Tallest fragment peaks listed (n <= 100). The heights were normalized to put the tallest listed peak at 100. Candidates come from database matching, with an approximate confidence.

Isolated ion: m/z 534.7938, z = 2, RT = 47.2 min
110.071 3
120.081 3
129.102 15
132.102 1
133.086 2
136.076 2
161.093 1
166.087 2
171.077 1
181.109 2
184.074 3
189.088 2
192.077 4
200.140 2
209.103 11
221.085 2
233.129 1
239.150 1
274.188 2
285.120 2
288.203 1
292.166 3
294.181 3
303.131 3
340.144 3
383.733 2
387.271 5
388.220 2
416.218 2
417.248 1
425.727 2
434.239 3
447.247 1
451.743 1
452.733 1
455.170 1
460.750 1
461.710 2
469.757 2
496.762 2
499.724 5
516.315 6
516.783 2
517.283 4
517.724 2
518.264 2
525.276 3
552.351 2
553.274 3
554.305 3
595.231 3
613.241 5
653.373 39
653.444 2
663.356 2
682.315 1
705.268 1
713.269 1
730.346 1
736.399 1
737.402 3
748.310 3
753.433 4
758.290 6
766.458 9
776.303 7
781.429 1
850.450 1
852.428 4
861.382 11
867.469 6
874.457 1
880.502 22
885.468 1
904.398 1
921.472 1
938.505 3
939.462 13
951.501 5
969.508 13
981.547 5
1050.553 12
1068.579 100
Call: STNIHELRV (99%)
Modifications: none
Calculated monoisotopic mass: 1067.5724 Da
Precursor mass error: +0.6 ppm
Share of listed intensity explained: 51%
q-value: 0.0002
Taxon: Homo sapiens
Neutral mass: 1067.573 Da
Identified fragments: immonium H = 110.071, a(2) = 161.093, b(2)-H2O = 171.077, b(2) = 189.088, y(2) = 274.188, b(3)-H2O = 285.120, b(3) = 303.131, y(6)++ = 383.733, y(3) = 387.271, a(4) = 388.220, b(4) = 416.218, y(4) = 516.315, a(5) = 525.276, b(5) = 553.274, y(5) = 653.373, b(6) = 682.315, y(6) = 766.458, y(7) = 880.502, b(8) = 951.501, y(8) = 981.547, precursor = 1068.579
Probable second peptide in the scan: AHMDGTYKF, charge 2, m/z 535.24; its peaks: y(1) = 166.087, b(2) = 209.103, y(2) = 294.181, b(3) = 340.144, b(4) = 455.170, b(6) = 613.241, y(6) = 730.346, b(7) = 776.303, y(7) = 861.382, b(8) = 904.398

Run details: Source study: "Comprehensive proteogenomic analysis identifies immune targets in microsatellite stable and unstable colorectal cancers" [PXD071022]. The material is from Homo sapiens. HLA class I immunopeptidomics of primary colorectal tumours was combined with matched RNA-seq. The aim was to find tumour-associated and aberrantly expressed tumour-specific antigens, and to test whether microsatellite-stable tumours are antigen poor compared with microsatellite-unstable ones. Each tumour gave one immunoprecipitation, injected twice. The peptides were analyzed without enzymatic digestion. Acquisition was done on Orbitrap Ascend.